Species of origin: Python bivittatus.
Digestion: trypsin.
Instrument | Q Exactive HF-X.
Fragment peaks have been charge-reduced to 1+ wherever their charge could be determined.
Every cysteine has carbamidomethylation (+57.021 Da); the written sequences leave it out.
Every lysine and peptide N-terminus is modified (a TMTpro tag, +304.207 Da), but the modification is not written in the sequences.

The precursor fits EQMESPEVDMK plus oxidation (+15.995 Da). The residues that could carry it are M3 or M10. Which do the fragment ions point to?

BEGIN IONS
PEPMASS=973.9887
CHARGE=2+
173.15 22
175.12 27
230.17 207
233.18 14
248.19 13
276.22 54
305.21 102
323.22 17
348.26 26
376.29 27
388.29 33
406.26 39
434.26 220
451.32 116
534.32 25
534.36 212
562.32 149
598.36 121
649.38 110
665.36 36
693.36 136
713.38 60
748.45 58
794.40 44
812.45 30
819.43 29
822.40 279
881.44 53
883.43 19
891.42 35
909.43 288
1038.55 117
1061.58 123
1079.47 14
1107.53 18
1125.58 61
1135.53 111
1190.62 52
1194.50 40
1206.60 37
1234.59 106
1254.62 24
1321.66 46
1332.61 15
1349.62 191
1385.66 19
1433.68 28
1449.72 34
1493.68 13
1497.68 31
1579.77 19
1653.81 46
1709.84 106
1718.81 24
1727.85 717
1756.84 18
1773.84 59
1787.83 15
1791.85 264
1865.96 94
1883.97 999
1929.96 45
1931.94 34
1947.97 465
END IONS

There is a fit between b4 at 822.40, b5 at 909.43 and b9 at 1349.62 and M10, and none between b4 at 822.40, b5 at 909.43 and b9 at 1349.62 and M3. The modification resides on M10; written in full, EQMESPEVDM[+15.9949]K.

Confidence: very strong
Explained peaks: 305.21 intact tag, 406.26 a1, 434.26 b1, 451.32 y1, 534.32 a2, 534.36 y2-CH4SO, 562.32 b2, 598.36 y2, 649.38 y3-CH4SO, 665.36 a3, 693.36 b3, 713.38 y3, 748.45 y4-CH4SO, 794.40 a4, 812.45 y4, 822.40 b4, 881.44 a5, 891.42 b5-H2O, 909.43 b5, 1038.55 y6, 1061.58 y7-CH4SO, 1107.53 a7, 1125.58 y7, 1135.53 b7, 1190.62 y8-CH4SO, 1206.60 a8, 1234.59 b8, 1254.62 y8, 1321.66 y9-CH4SO, 1349.62 b9, 1385.66 y9, 1449.72 y10-CH4SO